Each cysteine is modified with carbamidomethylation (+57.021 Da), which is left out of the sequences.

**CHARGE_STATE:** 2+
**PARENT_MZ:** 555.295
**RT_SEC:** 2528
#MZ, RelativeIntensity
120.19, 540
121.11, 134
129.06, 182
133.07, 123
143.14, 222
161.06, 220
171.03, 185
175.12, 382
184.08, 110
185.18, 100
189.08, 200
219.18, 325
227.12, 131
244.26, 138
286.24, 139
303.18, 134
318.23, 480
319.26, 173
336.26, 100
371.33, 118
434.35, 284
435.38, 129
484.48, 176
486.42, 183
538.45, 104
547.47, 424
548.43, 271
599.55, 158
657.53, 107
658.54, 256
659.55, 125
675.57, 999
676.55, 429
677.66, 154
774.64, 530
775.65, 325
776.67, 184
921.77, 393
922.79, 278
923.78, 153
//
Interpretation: STFVQLMQR (99%)
Modified residues: none | Molecular formula: C48H80N14O14S | Calculated mass: 1108.5699 Da | Explained intensity: 53% | Species: Sus scrofa
Peak identities: {"F immonium": 120.19, "y1": 175.12, "y2-NH3": 286.24, "b3-H2O": 318.23, "b3": 336.26, "y3": 434.35, "y4": 547.47, "y5-H2O": 657.53, "b6-H2O or y5-NH3": 658.54, "y5": 675.57, "y6": 774.64, "y6+i": 775.65, "y7": 921.77, "y7+i": 922.79}

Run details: The sample was obtained from Sus scrofa domesticus. Extracellular vesicles isolated from seminal plasma by differential ultracentrifugation and 0.22 µm filtration; lysed in 8 M urea, reduced, alkylated, trypsin-digested by FASP; C18 nano-LC with 12-step separation on Orbitrap Fusion, data-dependent MS/MS. The sample: strain: Yorkshire; material: seminal plasma extracellular vesicles; extract: ultracentrifugation-isolated vesicles, urea lysis, FASP trypsin digest. The enzyme used for digestion was trypsin. Tandem mass spectra were obtained on Orbitrap Fusion by means of HCD fragmentation. Fragment tolerance: 0.5 m/z.